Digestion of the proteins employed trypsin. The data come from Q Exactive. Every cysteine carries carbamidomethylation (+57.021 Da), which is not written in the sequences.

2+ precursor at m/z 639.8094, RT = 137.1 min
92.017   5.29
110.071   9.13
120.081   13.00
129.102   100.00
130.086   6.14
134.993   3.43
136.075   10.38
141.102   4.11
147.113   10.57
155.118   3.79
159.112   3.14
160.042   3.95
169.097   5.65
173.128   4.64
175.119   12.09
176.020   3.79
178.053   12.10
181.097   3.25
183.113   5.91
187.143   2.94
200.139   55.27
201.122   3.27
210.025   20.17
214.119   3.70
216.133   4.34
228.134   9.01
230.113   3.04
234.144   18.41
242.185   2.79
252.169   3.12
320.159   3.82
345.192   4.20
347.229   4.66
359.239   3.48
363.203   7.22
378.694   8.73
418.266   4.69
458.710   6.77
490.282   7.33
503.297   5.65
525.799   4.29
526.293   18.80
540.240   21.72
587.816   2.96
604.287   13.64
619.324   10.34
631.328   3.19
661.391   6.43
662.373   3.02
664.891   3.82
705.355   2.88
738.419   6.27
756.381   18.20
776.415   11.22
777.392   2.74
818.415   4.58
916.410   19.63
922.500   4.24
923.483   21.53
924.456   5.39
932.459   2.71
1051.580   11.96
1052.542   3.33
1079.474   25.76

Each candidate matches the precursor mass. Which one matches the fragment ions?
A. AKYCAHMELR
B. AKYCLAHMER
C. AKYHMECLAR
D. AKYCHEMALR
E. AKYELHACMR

The answer is D.

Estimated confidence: very high
Peak annotations:
mz,ion
200.139,b2
1079.474,y8
540.240,y8++
916.410,y7
756.381,y6
604.287,y9++
175.119,y1
136.075,imm. Y
619.324,y5
110.071,imm. H
378.694,y6++
490.282,y4
363.203,b3
458.710,y7++
183.113,b2-NH3
345.192,b3-H2O
359.239,y3